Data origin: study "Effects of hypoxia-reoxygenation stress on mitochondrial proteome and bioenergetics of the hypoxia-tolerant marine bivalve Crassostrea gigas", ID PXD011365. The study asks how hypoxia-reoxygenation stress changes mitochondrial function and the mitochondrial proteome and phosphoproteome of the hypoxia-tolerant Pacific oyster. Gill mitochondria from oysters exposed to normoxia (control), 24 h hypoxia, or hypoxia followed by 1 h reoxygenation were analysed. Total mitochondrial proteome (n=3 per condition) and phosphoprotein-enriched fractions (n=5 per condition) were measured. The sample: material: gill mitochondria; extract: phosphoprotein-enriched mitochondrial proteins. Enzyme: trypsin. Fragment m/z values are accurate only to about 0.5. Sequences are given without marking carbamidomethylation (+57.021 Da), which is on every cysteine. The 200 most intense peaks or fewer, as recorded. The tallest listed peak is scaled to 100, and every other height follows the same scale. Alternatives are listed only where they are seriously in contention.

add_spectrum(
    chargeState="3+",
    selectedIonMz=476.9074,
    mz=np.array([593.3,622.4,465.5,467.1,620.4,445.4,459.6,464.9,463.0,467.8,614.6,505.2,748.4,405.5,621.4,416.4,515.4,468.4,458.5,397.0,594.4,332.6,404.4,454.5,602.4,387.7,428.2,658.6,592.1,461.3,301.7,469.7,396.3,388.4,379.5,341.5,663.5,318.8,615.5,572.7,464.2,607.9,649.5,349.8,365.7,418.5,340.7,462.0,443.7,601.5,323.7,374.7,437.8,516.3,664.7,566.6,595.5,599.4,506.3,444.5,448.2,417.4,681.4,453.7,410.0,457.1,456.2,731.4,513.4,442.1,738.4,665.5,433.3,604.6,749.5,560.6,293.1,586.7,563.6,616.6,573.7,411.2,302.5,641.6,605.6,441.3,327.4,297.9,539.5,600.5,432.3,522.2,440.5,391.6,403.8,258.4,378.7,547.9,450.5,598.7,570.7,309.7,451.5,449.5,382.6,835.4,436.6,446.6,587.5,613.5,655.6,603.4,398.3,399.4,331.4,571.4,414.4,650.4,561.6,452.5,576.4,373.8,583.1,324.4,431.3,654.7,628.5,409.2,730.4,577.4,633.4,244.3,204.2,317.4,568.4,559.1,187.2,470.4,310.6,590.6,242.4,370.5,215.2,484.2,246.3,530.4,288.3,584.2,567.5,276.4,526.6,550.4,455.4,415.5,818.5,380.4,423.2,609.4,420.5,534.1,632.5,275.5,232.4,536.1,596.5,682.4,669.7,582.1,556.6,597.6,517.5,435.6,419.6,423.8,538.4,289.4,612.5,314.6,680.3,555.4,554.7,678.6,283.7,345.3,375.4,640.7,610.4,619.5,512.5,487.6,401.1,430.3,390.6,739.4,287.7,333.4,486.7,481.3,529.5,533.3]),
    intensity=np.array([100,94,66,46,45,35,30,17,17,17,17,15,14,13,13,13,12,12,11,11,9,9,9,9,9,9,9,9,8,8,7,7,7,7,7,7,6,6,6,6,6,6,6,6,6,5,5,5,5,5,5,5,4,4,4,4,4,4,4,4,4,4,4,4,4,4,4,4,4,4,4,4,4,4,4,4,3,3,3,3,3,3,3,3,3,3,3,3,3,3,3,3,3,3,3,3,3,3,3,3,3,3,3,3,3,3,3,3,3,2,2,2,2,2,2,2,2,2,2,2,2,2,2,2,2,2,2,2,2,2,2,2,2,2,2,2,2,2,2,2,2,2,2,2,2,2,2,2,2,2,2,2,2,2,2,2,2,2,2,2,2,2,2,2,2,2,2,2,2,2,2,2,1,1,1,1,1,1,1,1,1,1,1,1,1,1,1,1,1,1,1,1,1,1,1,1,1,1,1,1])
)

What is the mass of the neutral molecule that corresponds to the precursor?
1427.700 Da, obtained as 3 × (m/z − 1.00728).

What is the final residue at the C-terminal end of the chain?
Lysine (K).

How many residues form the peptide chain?
13 residues in total.

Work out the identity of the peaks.
204.2	y2
404.4	y4
405.5	b7++
463.0	b8++
602.4	y6-H2O
603.4	y6-H2O isotope
620.4	y6
621.4	y6 isotope
658.6	y12++
681.4	b6
682.4	b6 isotope
748.4	y7
749.5	y7 isotope

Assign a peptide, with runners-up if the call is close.
LTHNQSQDTSLGK, almost certain

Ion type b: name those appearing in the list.
b6, b7 and b8.

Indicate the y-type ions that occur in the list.
y2, y4, y6, y7 and y12.

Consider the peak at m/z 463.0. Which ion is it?
m/z 463.0 is identified as b8++, representing the first 8 residues (LTHNQSQD), charge 2+.

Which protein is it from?
Uncharacterized protein (A0A8W8HPN0), residues 45 to 57; number of other genes with the same peptide: 1.